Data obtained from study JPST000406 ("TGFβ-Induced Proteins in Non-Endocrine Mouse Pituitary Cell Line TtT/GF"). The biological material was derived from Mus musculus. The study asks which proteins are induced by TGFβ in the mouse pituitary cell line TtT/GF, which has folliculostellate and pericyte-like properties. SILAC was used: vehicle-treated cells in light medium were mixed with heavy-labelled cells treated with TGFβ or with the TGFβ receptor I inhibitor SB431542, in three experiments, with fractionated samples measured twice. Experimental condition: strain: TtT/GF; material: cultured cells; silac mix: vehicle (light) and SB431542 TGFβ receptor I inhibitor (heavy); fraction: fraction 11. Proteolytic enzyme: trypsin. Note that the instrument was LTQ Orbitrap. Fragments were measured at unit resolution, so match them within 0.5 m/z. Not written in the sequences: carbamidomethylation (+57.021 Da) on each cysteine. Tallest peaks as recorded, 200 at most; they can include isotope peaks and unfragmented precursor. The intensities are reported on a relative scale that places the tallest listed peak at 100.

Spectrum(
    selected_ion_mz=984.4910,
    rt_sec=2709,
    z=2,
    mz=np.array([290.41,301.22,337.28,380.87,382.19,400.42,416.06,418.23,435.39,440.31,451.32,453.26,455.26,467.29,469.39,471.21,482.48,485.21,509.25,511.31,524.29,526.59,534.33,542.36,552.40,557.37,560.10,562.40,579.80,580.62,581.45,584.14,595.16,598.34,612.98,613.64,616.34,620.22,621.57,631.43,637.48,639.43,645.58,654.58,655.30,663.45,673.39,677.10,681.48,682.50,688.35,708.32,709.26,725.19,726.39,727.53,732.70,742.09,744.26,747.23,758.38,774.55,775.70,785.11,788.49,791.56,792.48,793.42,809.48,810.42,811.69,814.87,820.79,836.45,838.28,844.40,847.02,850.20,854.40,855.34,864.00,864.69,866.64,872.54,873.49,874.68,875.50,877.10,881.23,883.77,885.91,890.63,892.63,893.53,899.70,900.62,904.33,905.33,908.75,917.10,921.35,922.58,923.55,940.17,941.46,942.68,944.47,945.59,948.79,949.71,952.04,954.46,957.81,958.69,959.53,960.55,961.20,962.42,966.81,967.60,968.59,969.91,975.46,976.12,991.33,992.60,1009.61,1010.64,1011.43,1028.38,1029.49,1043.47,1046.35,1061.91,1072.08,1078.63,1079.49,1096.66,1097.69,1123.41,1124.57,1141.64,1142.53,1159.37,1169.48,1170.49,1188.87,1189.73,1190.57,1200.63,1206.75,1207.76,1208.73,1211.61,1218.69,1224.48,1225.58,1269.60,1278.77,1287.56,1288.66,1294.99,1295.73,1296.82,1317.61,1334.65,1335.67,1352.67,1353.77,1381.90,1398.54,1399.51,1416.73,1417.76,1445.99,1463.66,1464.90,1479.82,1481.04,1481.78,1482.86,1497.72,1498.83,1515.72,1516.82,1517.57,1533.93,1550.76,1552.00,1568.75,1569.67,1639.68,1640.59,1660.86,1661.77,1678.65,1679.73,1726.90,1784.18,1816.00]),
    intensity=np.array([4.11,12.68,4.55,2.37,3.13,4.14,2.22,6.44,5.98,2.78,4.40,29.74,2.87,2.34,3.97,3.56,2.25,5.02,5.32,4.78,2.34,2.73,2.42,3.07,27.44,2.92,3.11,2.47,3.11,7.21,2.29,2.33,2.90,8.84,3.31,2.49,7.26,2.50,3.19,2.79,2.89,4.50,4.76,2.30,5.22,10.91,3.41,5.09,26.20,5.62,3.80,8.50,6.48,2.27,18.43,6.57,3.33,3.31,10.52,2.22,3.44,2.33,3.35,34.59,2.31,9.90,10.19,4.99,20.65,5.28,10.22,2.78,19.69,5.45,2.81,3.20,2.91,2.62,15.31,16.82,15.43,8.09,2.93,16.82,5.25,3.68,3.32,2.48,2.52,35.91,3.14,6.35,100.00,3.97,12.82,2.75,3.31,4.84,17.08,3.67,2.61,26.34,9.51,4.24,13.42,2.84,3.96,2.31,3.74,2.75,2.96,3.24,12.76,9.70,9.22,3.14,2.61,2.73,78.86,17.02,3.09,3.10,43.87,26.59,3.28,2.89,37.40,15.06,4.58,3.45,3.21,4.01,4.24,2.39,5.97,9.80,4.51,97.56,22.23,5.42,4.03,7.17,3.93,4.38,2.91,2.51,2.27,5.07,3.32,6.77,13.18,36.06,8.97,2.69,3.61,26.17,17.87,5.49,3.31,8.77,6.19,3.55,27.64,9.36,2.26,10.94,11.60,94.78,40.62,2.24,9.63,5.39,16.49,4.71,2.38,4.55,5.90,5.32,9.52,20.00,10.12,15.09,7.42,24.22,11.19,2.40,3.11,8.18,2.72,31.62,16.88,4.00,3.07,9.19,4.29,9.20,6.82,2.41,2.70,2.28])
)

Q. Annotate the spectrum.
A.
* 453.26 = y3
* 552.40 = y4
* 681.48 = y5
* 809.48 = y6
* 922.58 = y7
* 1009.61 = y8
* 1096.66 = y9
* 1295.73 = y11
* 1352.67 = y12
* 1481.78 = y13
* 1568.75 = y14
* 785.11 = y14²⁺
* 1726.90 = y16
* 864.00 = y16²⁺
* 892.63 = y17²⁺
* 616.34 = b7
* 673.39 = b8
* 744.26 = b9
* 872.54 = b10
* 959.53 = b11
* 1287.56 = b14
* 1416.73 = b15
* 1515.72 = b16
* 1816.00 = b18
* 534.33 = y4-H2O
* 663.45 = y5-H2O
* 791.56 = y6-H2O
* 792.48 = y6-NH3
* 992.60 = y8-NH3
* 1078.63 = y9-H2O
* 1206.75 = y10-H2O
* 1335.67 = y12-NH3
* 1550.76 = y14-H2O
* 382.19 = b5-H2O
* 469.39 = b6-H2O
* 598.34 = b7-H2O
* 655.30 = b8-H2O
* 726.39 = b9-H2O
* 854.40 = b10-H2O
* 941.46 = b11-H2O
* 1141.64 = b13-H2O
* 1497.72 = b16-H2O
* 1660.86 = b17-H2O
* 301.22 = a4
* 975.46 = prec-H2O²⁺
* 682.50 = y5 13C
* 727.53 = b9-H2O 13C
* 793.42 = y6-NH3 13C
* 810.42 = y6 13C
* 873.49 = b10 13C
* 923.55 = y7 13C
* 960.55 = b11 13C
* 1010.64 = y8 13C
* 1079.49 = y9-H2O 13C
* 1097.69 = y9 13C
* 1288.66 = b14 13C
* 1296.82 = y11 13C
* 1353.77 = y12 13C
* 1417.76 = b15 13C
* 1482.86 = y13 13C
* 1516.82 = b16 13C
* 1569.67 = y14 13C

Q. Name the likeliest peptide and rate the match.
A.
1) AIGSASEGAQSSLQEVYHK[+6.0201] (0.99)

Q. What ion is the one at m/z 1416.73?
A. At m/z 1416.73 the ion is b15, which denotes the first 15 residues (AIGSASEGAQSSLQE), charge 1+.

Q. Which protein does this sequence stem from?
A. Proteasome subunit alpha type-5 (Psma5, Q9Z2U1), residues 169 to 187.

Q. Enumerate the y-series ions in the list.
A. y3, y4, y5, y6, y7, y8, y9, y11, y12, y13, y14, y16 and y17.